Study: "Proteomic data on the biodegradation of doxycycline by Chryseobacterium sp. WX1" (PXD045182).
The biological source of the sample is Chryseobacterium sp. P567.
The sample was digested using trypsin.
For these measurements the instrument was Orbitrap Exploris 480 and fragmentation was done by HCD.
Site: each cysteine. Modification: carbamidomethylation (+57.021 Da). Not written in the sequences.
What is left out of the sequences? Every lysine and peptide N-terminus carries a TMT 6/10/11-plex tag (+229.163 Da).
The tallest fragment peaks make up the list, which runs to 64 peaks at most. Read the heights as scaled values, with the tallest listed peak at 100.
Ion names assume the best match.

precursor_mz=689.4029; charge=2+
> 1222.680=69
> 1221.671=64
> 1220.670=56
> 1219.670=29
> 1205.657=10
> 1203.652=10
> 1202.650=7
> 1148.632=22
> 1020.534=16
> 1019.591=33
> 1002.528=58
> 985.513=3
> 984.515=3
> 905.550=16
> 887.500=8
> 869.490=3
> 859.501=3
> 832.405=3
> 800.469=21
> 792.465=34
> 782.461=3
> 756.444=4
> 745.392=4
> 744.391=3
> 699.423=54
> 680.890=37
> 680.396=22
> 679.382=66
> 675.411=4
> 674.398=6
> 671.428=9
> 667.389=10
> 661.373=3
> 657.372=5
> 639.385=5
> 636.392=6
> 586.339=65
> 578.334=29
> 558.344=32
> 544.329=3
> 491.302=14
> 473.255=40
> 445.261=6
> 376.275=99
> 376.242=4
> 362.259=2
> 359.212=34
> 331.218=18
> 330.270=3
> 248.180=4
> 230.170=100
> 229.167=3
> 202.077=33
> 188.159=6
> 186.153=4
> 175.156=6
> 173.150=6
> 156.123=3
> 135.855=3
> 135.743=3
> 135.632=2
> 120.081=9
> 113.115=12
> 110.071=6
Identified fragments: 230.170: intact tag | 331.218: a1 | 359.212: b1 | 376.275: y1 | 445.261: a2 | 473.255: b2 | 491.302: y2 | 558.344: a3 | 578.334: y3 | 586.339: b3 | 661.373: y4-H2O | 671.428: a4 | 679.382: y4 | 680.396: prec-H2O^2+ | 680.890: prec-NH3^2+ | 699.423: b4 | 782.461: b5-H2O | 792.465: y5 | 800.469: b5 | 869.490: b6-H2O | 887.500: b6 | 905.550: y6 | 984.515: b7-H2O | 985.513: b7-H2O iso1 | 1002.528: b7 | 1019.591: y7
Likeliest peptide: ENLITSDK
Confidence: almost certain
Runners-up: none close
Mods: only the fixed ones
Calculated mass: 1376.7917 Da
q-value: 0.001
From protein: Inosine-5'-monophosphate dehydrogenase (guaB, A0A5R9PSR5)
Position in protein: 159-166
Measured neutral mass: 1376.791 Da